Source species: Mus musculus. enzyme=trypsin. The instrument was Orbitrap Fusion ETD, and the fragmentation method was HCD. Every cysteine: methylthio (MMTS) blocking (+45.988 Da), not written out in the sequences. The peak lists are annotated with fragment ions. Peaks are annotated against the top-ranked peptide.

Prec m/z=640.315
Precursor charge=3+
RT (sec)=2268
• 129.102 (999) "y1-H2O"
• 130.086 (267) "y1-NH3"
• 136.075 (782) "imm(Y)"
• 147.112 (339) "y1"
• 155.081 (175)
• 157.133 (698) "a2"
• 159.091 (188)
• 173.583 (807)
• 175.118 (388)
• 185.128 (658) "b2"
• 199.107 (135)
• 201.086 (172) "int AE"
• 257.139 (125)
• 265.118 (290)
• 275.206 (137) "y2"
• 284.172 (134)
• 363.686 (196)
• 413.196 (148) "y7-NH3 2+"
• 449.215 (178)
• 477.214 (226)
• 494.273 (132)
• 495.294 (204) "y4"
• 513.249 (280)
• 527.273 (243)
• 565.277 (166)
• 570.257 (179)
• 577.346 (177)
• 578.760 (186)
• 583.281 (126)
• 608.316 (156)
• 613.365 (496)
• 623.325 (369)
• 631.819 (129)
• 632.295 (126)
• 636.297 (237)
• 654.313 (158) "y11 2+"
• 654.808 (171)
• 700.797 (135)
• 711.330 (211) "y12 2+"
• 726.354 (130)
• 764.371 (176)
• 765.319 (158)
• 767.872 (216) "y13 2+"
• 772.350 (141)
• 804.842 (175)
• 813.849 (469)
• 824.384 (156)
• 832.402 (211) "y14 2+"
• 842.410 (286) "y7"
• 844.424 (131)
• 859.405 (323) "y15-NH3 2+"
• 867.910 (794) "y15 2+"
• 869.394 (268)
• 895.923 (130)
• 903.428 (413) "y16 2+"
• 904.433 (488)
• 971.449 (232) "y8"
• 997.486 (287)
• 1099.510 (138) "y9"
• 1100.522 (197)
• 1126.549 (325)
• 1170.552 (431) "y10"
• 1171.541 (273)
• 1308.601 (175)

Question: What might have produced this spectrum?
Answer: LAAELNHAQESMEGYKK
Confidence in the match: 0.99

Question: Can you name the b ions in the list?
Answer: b2.

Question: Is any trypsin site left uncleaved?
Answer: Missed cleavage count: 1; located after K16.

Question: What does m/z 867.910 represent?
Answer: Identity of m/z 867.910: y15 2+ - the last 15 residues (AELNHAQESMEGYKK), charge 2+.